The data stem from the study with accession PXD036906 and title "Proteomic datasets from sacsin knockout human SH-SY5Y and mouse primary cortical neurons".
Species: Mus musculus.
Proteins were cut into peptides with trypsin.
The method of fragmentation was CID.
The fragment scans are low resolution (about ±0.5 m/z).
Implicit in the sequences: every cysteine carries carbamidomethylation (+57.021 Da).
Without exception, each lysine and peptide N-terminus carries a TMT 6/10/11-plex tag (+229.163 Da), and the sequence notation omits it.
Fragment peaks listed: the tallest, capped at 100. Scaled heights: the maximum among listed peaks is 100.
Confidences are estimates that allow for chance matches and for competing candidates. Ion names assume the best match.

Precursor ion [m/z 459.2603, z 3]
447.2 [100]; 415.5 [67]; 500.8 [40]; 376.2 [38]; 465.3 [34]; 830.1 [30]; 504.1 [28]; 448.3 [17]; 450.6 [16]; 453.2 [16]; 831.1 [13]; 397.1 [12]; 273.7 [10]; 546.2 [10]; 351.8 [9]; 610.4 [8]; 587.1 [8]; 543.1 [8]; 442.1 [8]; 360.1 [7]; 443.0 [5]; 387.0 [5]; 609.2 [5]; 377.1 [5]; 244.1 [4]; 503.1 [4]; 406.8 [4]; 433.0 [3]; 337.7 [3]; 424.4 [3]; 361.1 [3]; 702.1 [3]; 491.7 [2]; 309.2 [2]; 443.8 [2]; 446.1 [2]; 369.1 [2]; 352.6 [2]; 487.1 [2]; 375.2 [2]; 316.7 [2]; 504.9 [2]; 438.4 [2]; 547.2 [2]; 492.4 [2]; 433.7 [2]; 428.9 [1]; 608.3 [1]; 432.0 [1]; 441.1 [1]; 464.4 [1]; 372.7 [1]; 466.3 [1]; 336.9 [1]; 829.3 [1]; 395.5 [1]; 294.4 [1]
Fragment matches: 376.2 y1 +K, 447.2 y2 +A, 546.2 y3 +V, 273.7 y3²⁺, 337.7 y4²⁺ +Q, 361.1 b1 +M, 587.1 b3 +PE, 351.8 b4²⁺ +D, 415.5 b5²⁺ +Q, 465.3 b6²⁺ +V, 500.8 b7²⁺ +A, 450.6 y6-H2O²⁺, 491.7 b7-H2O²⁺, 453.2 precursor-H2O³⁺, 377.1 y1 13C, 448.3 y2 13C, 547.2 y3 13C
Candidate sequences: {"MPEDQVAK": "99%"}
Molecular formula: C54[13C]8H104N12[15N]2O18S
Error: +0.6 ppm
Bond coverage: 6 of 7
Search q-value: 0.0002
Protein: Neurofascin (Nfasc, Q810U3)
Taxon: Mus musculus
Measured neutral mass: 1374.759 Da